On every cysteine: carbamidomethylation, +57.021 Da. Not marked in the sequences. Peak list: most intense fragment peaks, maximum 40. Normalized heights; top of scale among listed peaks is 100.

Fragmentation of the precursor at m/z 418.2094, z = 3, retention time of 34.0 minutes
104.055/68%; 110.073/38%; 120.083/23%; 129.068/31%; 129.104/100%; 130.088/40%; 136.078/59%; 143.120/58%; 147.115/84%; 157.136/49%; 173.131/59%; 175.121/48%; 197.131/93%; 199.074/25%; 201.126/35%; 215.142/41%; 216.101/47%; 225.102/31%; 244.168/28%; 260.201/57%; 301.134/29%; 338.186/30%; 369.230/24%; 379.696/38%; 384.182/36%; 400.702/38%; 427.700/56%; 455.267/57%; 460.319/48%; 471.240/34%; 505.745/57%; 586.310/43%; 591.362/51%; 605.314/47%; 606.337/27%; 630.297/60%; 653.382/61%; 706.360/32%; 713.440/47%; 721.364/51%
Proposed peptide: EIGVSHYEYR
Probability: 99%
Mods: none
Formula: C56H81N15O18
Theoretical neutral mass: 1251.5884 Da
Cleavages seen: 6 of 9
Organism: Carnobacterium maltaromaticum
Residues whose order the peaks leave open: E1-I2, G3-V4, Y7-E8
Identified fragments: 630.30 y4; 136.08 immonium Y; 505.75 y8++; 427.70 y6++; 175.12 y1; 605.31 b6-H2O; 215.14 a2; 110.07 immonium H; 384.18 y5++; 338.19 y2

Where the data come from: Sample details: material: bacterial cells; medium: meat simulation medium; time: exponential growth phase. The peptides result from digestion with trypsin. These are HCD spectra acquired on Q Exactive HF-X.